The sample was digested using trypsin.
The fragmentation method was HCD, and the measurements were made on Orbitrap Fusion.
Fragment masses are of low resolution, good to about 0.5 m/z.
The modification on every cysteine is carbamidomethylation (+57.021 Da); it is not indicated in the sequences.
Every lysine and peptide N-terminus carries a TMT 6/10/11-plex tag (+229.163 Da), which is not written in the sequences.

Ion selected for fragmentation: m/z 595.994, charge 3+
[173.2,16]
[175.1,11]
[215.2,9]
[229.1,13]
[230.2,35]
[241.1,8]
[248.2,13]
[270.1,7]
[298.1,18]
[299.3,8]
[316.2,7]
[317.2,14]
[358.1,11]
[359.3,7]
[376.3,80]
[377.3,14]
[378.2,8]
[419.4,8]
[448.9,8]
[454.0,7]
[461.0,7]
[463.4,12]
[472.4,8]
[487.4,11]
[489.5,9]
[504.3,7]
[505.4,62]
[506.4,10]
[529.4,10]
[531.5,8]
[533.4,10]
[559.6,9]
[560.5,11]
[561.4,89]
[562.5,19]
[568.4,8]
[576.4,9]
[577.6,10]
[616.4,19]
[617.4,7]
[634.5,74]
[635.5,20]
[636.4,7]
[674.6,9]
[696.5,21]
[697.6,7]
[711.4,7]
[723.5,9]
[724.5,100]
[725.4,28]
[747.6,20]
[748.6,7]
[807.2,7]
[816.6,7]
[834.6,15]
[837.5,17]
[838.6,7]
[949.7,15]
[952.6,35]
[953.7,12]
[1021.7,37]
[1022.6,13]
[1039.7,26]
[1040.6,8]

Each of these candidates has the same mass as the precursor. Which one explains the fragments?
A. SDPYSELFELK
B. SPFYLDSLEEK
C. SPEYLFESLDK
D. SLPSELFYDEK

Candidate B.

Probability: 99%
Peak assignments: 317.2: b1; 376.3: y1; 377.3: y1 M+1; 419.4: b5 2+; 487.4: y2-H2O; 505.4: y2; 506.4: y2 M+1; 533.4: a3; 561.4: b3; 562.5: b3 M+1; 616.4: y3-H2O; 634.5: y3; 635.5: y3 M+1; 696.5: a4; 724.5: b4; 725.4: b4 M+1; 747.6: y4; 748.6: y4 M+1; 816.6: y5-H2O; 834.6: y5; 837.5: b5; 838.6: b5 M+1; 949.7: y6; 952.6: b6; 953.7: b6 M+1; 1039.7: b7; 1040.6: b7 M+1